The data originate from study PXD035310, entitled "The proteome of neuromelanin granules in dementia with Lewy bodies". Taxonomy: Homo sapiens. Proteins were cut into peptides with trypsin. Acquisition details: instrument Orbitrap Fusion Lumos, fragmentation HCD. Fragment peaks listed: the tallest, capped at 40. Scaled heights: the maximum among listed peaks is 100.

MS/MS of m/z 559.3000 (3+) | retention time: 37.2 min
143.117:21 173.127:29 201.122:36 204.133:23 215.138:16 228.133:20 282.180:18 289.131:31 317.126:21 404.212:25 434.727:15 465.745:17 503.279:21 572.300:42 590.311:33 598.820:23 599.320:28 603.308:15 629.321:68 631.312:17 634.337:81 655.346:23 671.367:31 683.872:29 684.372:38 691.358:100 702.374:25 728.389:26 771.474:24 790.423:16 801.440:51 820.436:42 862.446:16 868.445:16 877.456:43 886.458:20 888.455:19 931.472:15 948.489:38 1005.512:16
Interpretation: TKENVVQSVTSVAEK[+57.0215] (prob. 70%)
Measured neutral mass: 1674.878 Da
What each peak is: 204.13: y1, 404.21: y3, 503.28: y4, 590.31: y5, 691.36: y6, 790.42: y7, 877.46: y8, 1005.51: y9, 572.30: b5, 671.37: b6, 886.46: b8, 868.45: b8-H2O, 434.73: b8-H2O++